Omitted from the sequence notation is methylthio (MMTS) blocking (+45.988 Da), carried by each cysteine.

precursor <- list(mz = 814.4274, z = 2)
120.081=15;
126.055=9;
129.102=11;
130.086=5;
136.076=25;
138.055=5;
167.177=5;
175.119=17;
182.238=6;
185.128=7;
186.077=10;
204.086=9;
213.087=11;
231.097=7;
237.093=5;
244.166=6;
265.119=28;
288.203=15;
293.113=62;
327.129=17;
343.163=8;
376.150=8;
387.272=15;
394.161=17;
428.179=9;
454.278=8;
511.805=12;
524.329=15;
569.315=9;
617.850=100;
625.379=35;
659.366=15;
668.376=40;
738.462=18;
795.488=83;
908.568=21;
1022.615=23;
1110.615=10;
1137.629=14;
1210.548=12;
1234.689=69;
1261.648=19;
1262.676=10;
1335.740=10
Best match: YETPDNLGITHVLR
Match confidence: 99%
Alternatives: n/a
PTMs: none | Calculated monoisotopic mass: 1626.8366 Da | Mass error: +2.3 ppm | Matched intensity: 81% | Bond coverage: 12 of 13 | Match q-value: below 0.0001 | Protein: Cytochrome b-c1 complex subunit 2, mitochondrial (LOC103510564, A0A3Q0J125) | Location: 65-78 | Taxon: Diaphorina citri | Order not shown by the fragments: Y1-E2
Assigned peaks:
immonium Y	136.076
y1	175.119
PD internal	213.087
ET internal	231.097
a2	265.119
y2	288.203
b2	293.113
PDN internal	327.129
DNL internal	343.163
b3-H2O	376.150
y3	387.272
b3	394.161
TPDN internal	428.179
y9 2+	511.805
y4	524.329
y11 2+	617.850
y5	625.379
y12-H2O 2+	659.366
y12 2+	668.376
y6	738.462
y7	795.488
y8	908.568
y9	1022.615
y10	1137.629
y11	1234.689
y12	1335.740

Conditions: Organism: Diaphorina citri. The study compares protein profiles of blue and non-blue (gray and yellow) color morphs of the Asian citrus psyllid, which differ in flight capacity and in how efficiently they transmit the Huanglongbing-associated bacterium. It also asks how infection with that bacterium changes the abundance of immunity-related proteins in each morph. Whole psyllids cryoground, TCA/acetone precipitation, urea/TEAB resuspension, DTT reduction, MMTS alkylation, trypsin digestion, MCX SPE cleanup; LC-MS/MS on a Q Exactive. Protease used: trypsin. The instrument in this experiment was Q Exactive.